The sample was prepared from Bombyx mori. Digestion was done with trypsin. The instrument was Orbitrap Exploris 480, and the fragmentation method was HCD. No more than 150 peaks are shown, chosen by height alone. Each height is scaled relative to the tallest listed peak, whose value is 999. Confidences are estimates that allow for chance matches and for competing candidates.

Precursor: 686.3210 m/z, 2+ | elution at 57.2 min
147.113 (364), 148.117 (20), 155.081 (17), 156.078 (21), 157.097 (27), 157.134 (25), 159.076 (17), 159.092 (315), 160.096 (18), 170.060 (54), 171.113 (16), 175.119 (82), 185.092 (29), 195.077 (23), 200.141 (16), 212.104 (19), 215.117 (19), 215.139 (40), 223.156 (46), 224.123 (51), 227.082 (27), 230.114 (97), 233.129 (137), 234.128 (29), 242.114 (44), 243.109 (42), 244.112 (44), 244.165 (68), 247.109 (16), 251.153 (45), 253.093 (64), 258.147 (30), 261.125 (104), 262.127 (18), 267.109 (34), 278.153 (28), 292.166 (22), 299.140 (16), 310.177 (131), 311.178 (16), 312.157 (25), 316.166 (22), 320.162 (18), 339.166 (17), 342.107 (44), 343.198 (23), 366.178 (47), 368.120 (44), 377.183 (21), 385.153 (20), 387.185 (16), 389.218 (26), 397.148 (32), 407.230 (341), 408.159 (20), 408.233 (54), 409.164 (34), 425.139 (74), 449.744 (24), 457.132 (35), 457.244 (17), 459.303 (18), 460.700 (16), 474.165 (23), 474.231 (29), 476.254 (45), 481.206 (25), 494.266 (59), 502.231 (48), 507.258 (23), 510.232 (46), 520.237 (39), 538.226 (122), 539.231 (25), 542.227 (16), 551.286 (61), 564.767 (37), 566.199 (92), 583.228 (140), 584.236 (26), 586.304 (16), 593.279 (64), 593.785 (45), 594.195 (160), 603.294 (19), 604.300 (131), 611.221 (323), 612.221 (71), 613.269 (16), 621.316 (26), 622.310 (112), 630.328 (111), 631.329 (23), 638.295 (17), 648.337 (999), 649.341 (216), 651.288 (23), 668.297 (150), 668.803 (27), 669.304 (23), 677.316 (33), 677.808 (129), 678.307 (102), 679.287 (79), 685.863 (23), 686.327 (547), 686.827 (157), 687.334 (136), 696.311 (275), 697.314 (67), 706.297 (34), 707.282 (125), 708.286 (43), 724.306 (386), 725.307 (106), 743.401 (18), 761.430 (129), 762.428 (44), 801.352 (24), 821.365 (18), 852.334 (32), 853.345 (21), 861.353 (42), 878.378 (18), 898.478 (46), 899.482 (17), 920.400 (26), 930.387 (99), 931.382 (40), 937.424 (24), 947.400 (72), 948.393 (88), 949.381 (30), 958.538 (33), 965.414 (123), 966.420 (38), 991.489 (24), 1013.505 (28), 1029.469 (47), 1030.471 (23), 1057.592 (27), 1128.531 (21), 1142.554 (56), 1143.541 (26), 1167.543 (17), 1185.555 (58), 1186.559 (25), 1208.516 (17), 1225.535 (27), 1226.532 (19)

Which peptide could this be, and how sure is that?
- WGDDHIPGSPYK (prob. 99%)

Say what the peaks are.
147.113 → y1
148.117 → y1+i
155.081 → internal PG
157.097 → internal SP-CO
159.092 → immonium W
160.096 → immonium W+i
185.092 → internal SP
223.156 → internal HI-CO
233.129 → internal PY-CO
242.114 → internal PGS
244.112 → b2
251.153 → internal HI
253.093 → internal DH
261.125 → internal PY
262.127 → internal PY+i
292.166 → y2-H2O
310.177 → y2
311.178 → y2+i
339.166 → internal PGSP
366.178 → internal DHI
368.120 → internal DDH
389.218 → y3-H2O
407.230 → y3
408.233 → y3+i
425.139 → internal GDDH
449.744 → y8(2+)
474.165 → b4
476.254 → y4-H2O
481.206 → internal DDHI
494.266 → y4
502.231 → internal PGSPY
507.258 → y9(2+)
551.286 → y5
564.767 → y10(2+)
583.228 → a5
584.236 → a5+i
593.279 → y11(2+)
593.785 → y11(2+)+i
611.221 → b5
612.221 → b5+i
613.269 → b11(2+)
630.328 → y6-H2O
631.329 → y6-H2O+i
648.337 → y6
649.341 → y6+i
677.316 → precursor-H2O(2+)
677.808 → precursor-NH3(2+)
678.307 → precursor-NH3(2+)+i
696.311 → a6
697.314 → a6+i
706.297 → b6-H2O
724.306 → b6
725.307 → b6+i
743.401 → y7-H2O
761.430 → y7
762.428 → y7+i
821.365 → b7
878.378 → b8
898.478 → y8
899.482 → y8+i
937.424 → a9
947.400 → b9-H2O
965.414 → b9
966.420 → b9+i
1013.505 → y9
1128.531 → y10
1167.543 → y11-H2O
1185.555 → y11
1186.559 → y11+i
1225.535 → b11
1226.532 → b11+i

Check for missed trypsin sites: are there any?
Missed cleavages: none.